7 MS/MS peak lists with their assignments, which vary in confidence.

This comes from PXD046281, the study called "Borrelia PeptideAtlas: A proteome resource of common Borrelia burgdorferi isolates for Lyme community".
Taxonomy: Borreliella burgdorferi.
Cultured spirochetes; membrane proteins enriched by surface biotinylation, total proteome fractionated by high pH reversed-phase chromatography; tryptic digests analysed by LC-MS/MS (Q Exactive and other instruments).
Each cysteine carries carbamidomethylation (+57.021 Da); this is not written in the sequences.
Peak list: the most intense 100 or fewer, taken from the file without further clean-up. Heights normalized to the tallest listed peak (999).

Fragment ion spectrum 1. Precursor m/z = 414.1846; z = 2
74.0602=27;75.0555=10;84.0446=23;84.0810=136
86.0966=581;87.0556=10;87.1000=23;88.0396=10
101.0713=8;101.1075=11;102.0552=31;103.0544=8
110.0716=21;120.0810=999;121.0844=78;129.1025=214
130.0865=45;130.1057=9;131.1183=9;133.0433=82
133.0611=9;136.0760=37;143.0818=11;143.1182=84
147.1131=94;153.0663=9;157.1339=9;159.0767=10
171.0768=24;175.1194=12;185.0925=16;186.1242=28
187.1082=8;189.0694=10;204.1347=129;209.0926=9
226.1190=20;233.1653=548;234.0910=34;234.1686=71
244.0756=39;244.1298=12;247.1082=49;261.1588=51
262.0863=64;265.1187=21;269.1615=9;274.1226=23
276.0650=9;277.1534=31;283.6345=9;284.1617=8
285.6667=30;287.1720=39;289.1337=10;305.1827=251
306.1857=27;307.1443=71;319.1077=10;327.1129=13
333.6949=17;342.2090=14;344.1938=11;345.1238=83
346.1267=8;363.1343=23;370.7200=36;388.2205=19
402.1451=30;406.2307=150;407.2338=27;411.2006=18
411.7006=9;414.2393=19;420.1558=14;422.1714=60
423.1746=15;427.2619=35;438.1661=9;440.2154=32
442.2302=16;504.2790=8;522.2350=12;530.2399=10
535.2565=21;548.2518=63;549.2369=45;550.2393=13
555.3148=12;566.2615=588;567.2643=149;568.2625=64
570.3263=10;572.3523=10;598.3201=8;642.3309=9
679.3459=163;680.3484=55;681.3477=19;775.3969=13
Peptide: unidentified
Measured neutral mass: 826.355 Da

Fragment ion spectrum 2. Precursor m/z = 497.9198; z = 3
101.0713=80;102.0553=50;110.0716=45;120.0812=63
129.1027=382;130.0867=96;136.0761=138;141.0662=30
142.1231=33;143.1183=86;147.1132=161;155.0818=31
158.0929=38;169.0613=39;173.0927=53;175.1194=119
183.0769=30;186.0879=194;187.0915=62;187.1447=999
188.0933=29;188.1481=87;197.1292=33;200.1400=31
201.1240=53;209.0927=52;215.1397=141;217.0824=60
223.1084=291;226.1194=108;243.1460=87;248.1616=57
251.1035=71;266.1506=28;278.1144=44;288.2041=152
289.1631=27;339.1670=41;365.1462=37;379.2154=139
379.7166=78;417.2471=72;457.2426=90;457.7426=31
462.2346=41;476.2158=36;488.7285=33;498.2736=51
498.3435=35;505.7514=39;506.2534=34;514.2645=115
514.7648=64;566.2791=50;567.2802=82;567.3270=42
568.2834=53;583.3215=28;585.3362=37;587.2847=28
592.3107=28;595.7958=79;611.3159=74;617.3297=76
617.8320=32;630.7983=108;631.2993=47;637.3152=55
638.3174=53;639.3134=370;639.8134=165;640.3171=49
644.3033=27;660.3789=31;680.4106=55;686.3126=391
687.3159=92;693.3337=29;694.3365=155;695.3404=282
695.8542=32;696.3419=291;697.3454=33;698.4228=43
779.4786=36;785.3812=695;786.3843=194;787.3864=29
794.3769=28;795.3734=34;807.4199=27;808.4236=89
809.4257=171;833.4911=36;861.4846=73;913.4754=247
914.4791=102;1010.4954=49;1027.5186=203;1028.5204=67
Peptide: unidentified
Measured neutral mass: 1490.738 Da

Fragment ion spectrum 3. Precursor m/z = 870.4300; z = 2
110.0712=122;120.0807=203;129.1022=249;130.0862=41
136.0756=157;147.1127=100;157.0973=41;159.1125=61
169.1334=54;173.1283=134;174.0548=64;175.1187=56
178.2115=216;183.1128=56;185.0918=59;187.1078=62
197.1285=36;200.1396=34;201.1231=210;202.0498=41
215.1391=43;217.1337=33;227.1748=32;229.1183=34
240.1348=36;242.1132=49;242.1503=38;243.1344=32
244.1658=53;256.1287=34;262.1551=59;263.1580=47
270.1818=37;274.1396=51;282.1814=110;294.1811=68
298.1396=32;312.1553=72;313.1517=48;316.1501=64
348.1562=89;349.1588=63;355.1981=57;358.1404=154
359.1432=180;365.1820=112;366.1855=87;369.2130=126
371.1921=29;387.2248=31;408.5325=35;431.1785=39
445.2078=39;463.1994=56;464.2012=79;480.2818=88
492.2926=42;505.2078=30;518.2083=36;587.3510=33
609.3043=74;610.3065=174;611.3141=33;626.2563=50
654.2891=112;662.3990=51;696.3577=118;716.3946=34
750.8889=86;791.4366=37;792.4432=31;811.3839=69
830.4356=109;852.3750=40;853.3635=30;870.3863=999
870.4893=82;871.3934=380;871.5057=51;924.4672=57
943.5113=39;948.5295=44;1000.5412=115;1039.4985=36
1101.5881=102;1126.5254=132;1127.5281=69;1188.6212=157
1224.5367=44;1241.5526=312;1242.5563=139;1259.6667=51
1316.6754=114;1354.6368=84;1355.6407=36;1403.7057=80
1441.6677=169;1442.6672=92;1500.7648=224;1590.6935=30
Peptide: none found
Measured neutral mass: 1738.845 Da

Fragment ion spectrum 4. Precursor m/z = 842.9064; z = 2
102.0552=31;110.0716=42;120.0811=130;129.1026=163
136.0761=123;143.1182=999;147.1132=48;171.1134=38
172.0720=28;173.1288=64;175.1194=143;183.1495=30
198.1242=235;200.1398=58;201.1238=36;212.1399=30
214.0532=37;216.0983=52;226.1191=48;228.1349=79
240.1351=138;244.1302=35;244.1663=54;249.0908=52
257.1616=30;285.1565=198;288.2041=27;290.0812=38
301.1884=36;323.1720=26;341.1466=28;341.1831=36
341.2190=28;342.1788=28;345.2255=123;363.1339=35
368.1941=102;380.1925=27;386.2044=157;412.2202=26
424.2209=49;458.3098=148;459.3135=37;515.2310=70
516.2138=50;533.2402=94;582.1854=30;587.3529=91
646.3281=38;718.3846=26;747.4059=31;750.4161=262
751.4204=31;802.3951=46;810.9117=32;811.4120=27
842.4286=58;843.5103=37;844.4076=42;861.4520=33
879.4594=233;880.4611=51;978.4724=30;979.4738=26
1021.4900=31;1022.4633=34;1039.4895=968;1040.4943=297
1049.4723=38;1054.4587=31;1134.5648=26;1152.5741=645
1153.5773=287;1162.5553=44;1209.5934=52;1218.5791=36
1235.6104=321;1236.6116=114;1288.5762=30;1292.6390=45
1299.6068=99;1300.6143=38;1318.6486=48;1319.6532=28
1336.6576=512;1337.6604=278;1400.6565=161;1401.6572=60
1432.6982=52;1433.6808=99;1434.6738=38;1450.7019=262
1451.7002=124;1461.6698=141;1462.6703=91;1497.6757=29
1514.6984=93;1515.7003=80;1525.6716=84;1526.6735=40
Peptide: unassigned
Measured neutral mass: 1683.798 Da

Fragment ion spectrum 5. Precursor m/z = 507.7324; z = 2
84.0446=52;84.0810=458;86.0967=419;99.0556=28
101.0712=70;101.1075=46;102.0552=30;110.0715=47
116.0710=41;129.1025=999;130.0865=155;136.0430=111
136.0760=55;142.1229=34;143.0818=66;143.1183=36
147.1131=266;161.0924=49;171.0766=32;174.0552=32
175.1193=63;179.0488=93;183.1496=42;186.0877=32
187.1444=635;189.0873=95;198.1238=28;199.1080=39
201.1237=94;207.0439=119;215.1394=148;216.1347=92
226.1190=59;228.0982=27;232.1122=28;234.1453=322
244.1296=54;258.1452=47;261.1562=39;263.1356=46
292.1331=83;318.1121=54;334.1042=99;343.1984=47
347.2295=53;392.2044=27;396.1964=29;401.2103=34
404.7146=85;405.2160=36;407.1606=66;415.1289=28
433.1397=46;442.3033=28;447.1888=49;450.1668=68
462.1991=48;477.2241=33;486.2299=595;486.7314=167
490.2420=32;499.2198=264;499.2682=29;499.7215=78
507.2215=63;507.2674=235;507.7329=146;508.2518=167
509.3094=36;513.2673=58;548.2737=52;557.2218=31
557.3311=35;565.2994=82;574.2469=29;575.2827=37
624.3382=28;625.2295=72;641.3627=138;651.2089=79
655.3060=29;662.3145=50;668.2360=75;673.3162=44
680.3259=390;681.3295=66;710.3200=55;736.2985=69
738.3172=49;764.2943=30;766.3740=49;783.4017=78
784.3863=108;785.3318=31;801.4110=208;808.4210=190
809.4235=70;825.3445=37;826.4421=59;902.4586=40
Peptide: KEENS(+79.97)ISK
Reliability: 99%
Alternatives: none found
Calculated monoisotopic mass: 1013.4431 Da; Precursor error: +7.1 ppm; Intensity explained: 35%; Measured neutral mass: 1013.450 Da
Fragment matches: 84.0446 imm(E-H2O); 84.0810 imm(K-NH3); 86.0967 imm(L/I); 101.1075 a1; 102.0552 imm(E); 129.1025 y1-H2O; 130.0865 y1-NH3; 147.1131 y1; 216.1347 y2-H2O; 234.1453 y2; 258.1452 b2; 347.2295 y3; 499.2198 p-NH3²⁺; 499.7215 p-NH3²⁺ iso1; 507.7329 p²⁺; 651.2089 b5-NH3; 668.2360 b5; 764.2943 b6-NH3

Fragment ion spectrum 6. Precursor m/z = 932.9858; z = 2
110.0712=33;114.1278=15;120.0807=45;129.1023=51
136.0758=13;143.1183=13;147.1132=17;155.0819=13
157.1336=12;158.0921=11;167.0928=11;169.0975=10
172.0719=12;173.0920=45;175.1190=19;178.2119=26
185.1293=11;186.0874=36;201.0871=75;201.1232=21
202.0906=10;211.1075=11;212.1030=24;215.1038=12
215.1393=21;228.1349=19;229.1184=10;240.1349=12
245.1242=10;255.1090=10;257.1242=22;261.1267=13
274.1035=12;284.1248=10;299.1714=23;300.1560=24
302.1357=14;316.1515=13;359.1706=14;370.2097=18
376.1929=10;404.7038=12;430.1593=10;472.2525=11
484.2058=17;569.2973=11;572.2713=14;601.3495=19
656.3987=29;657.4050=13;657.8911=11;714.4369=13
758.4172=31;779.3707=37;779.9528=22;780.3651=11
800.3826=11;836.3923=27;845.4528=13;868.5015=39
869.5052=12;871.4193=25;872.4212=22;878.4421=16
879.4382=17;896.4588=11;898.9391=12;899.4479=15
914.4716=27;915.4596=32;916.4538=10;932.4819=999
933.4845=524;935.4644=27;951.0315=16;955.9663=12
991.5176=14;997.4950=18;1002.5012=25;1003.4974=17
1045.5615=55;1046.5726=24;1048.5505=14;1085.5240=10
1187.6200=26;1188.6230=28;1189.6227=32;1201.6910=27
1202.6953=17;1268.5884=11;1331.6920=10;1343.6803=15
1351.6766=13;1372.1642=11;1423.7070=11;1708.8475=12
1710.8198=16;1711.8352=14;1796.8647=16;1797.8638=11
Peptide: no reliable match
Measured neutral mass: 1863.957 Da

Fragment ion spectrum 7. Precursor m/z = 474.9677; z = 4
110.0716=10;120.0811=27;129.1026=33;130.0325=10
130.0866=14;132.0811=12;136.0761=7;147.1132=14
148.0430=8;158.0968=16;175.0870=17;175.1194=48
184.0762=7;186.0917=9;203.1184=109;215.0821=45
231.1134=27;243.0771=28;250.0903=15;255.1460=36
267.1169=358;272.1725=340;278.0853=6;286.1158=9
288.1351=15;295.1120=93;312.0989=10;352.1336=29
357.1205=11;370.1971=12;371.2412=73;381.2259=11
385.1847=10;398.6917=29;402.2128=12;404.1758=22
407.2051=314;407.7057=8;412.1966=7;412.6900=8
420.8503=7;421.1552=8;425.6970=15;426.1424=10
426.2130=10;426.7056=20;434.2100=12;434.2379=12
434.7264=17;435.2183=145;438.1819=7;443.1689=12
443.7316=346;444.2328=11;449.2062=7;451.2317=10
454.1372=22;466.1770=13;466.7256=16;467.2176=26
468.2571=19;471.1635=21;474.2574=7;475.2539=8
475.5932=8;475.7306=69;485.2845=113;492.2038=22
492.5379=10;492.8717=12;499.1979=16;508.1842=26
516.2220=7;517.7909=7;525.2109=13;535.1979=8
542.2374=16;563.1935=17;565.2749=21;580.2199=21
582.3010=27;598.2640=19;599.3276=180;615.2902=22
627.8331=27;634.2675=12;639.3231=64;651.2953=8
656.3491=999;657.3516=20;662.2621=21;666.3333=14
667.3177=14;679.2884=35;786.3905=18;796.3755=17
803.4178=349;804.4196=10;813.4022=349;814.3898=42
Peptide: (+42.01)-EIT(+79.97)GKKT(+79.97)MFGNNVPR picked at isotope +3
Reliability: 99%
Alternatives: none found
Calculated monoisotopic mass: 1892.8257 Da; Intensity explained: 45%; Measured neutral mass: 1895.842 Da (M+3 peak)
Fragment matches: 120.0811 imm(F); 175.1194 y1; 255.1460 y2-NH3; 272.1725 y2; 286.1158 internal GNN; 352.1336 internal IT(+79.97)G; 371.2412 y3; 385.1847 internal GNNV; 402.2128 y7²⁺; 468.2571 y4-NH3; 485.2845 y4; 582.3010 y5-NH3; 599.3276 y5; 639.3231 y6-NH3; 656.3491 y6; 657.3516 y6 iso1; 786.3905 y7-NH3; 803.4178 y7; 804.4196 y7 iso1